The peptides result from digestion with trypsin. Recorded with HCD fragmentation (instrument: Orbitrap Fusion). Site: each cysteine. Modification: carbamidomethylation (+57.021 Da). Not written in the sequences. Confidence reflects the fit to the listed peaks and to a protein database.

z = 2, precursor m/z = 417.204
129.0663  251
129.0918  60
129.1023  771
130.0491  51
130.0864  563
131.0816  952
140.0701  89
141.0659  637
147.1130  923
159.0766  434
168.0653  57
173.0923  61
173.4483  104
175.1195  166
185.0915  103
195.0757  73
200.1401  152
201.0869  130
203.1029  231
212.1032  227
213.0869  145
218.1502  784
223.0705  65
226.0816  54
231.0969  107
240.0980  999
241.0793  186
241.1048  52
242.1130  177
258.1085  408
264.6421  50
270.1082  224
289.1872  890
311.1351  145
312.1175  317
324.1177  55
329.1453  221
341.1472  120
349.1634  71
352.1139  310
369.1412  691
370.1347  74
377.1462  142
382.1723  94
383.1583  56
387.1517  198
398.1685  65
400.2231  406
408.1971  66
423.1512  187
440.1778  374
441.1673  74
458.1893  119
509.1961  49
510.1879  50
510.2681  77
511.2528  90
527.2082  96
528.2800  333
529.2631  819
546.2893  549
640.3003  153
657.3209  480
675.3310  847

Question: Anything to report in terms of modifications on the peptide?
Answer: Nope.

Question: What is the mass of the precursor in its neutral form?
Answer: The m/z less the proton mass (1.00728), all multiplied by 2, is 832.393 Da.

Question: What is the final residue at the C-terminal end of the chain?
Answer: Lysine (K).

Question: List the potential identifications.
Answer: GTEQEAAK
Reliability: 98%
Competing matches: none found

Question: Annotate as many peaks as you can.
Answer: 129.1023 y1-H2O+, 130.0864 y1-NH3+, 131.0816 a2+, 141.0659 b2-H2O+, 147.1130 y1+, 159.0766 b2+, 173.0923 int. EA-CO, 200.1401 y2-H2O+, 201.0869 int. EA, 203.1029 int. TE-CO, 213.0869 int. TE-H2O, 218.1502 y2+, 231.0969 int. TE, 240.0980 int. EQ-H2O, 258.1085 int. EQ, 264.6421 y5-H2O++, 270.1082 b3-H2O+, 289.1872 y3+, 311.1351 int. QEA-H2O, 329.1453 int. QEA, 369.1412 int. EQE-H2O, 387.1517 int. EQE, 398.1685 b4-H2O+, 400.2231 y4-H2O+, 408.1971 p-H2O++, 458.1893 int. EQEA, 527.2082 b5-H2O+, 528.2800 y5-H2O+, 529.2631 y5-NH3+, 546.2893 y5+, 657.3209 y6-H2O+, 675.3310 y6+